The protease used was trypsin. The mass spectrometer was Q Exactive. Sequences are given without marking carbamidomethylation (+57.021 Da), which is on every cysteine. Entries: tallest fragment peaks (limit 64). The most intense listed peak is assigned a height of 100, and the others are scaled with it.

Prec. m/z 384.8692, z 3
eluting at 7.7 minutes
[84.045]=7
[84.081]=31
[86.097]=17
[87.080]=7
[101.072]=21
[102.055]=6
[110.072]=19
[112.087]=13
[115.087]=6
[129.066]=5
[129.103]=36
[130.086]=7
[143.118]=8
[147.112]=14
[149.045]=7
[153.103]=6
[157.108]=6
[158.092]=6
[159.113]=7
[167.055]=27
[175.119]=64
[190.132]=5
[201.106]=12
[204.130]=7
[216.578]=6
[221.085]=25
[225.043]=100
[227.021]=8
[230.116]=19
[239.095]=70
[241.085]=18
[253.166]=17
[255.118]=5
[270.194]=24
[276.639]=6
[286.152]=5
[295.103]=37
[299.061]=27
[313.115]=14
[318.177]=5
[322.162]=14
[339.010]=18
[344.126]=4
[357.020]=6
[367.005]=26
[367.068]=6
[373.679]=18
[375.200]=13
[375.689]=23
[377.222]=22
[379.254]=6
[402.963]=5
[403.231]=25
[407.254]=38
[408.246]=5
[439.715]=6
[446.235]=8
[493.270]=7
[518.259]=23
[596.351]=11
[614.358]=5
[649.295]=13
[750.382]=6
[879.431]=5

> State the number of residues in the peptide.
10 amino acid residues.

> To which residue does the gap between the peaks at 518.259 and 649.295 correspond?
Delta = 131.036; match: methionine (M) (residue mass 131.040).

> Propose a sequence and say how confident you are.
1. IRHPMDAGQK (confidence 0.99)

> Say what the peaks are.
84.05 → imm(Q-NH3)
84.08 → imm(K-NH3)
86.10 → imm(L/I)
101.07 → imm(Q)
110.07 → imm(H)
112.09 → imm(R-NH3)
129.10 → y1-H2O+
130.09 → y1-NH3+
147.11 → y1+
204.13 → b3++
253.17 → b2-NH3+
270.19 → b2+
318.18 → b5++
344.13 → PMD internal
373.68 → y7++
375.69 → b6++
379.25 → a3+
403.23 → y4+
407.25 → b3+
439.72 → b8++
518.26 → y5+
649.30 → y6+
750.38 → b6+

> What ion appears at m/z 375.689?
Assignment for m/z 375.689: b6++, i.e. the first 6 residues (IRHPMD), charge 2+.

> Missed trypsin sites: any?
missed=1; after R2.

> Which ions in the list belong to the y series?
y1, y4, y5, y6 and y7.

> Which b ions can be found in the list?
b2, b3, b5, b6 and b8.